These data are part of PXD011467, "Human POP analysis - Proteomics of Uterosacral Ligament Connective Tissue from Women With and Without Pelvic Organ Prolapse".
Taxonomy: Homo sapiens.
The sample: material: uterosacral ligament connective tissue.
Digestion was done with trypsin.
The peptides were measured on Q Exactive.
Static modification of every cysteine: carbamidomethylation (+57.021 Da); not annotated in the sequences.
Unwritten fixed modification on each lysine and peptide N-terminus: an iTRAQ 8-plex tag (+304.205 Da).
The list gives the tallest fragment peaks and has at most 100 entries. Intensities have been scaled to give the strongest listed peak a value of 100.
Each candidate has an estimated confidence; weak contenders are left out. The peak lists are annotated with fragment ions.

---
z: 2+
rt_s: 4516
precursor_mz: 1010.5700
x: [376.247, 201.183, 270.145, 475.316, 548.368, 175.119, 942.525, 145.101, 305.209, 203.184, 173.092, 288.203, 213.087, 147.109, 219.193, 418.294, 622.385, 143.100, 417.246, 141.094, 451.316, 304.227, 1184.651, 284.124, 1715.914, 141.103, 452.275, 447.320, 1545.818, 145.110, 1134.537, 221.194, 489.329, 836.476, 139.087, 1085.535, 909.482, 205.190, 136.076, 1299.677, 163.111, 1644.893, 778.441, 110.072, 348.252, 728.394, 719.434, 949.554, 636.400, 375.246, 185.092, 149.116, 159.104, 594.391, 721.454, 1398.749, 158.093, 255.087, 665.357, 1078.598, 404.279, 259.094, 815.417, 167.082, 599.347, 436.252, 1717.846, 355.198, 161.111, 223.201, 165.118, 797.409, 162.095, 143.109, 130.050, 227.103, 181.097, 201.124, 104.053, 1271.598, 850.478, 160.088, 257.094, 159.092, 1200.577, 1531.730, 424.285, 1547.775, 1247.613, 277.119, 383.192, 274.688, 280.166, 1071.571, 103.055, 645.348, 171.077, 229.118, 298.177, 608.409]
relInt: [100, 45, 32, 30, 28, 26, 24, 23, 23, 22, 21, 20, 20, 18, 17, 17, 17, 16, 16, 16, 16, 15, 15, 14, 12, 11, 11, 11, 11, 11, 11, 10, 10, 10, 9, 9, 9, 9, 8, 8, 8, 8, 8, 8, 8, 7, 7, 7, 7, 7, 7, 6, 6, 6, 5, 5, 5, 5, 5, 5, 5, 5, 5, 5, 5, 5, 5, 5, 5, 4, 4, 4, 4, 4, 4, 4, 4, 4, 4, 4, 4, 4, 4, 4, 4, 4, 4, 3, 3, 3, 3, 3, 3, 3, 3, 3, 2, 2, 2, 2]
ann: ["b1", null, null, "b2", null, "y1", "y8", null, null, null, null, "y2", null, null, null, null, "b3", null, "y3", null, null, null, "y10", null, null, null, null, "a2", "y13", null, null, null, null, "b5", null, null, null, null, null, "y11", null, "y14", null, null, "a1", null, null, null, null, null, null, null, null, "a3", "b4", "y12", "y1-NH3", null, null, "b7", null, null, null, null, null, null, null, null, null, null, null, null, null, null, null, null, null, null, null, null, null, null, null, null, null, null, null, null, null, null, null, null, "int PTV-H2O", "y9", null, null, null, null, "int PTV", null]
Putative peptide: AVFVDLEPTVIDEIR (confidence 99%)
Mods: only the fixed ones
Monoisotopic mass: 2019.1195 Da
Intensity explained: 33%
Backbone bonds with an ion: 10 of 14
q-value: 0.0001
From protein: Tubulin alpha-4A chain (TUBA4A, P68366)
Protein positions: 65-79
Precursor neutral mass: 2019.125 Da
Order taken from the database: P8-D12